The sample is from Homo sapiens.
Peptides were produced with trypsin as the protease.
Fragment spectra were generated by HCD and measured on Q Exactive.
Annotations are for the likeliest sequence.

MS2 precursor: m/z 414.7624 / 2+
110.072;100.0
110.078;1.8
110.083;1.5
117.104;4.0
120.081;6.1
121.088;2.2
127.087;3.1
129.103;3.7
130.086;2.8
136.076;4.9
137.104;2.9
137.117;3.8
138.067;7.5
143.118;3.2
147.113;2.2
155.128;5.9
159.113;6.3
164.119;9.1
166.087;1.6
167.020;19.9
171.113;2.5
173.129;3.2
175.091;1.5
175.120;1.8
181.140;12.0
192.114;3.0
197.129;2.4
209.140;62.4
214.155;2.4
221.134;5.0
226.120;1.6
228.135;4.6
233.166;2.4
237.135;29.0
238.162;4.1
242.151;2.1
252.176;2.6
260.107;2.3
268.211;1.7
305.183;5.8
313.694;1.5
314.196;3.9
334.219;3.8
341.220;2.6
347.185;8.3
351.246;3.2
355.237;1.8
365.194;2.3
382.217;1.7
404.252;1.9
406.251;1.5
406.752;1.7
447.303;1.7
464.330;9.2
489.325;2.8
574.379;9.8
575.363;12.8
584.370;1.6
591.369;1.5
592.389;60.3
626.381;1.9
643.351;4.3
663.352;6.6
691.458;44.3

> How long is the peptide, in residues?
A total of 7 residues.

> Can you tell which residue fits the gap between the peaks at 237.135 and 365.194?
The gap is 128.059, which matches glutamine (Q), residue mass 128.059.

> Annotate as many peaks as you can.
imm. H: 110.072
a(2): 209.140
y(5): 592.389
y(6): 691.458
b(2): 237.135
y(5)-NH3: 575.363
y(1): 181.140
y(4): 464.330
b(3)-H2O: 347.185
y(2)-NH3: 221.134
internal VQ: 228.135
y(2): 238.162
y(3)-NH3: 334.219
y(3): 351.246
internal LG-CO: 143.118
internal VQL: 341.220
internal LG: 171.113
internal QL-CO: 214.155
b(3): 365.194
internal QL: 242.151
internal QLL: 355.237
y(4)-NH3: 447.303
b(5): 591.369
p-NH3^2: 406.251

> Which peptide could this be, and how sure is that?
HVQLLGR[Label:13C(6)], probability 0.99

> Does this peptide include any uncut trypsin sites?
Count: 0.

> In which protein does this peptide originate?
Cytoplasmic FMR1-interacting protein 1 (CYFIP1, Q7L576), residues 754 to 760 (other genes whose proteins hold it: 1).

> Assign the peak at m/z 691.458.
The ion observed at m/z 691.458 is y(6). It represents the last 6 residues (VQLLGR), charge 1+.

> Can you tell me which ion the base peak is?
The peak at m/z 110.072 comes from imm. H, that is, the immonium ion of histidine.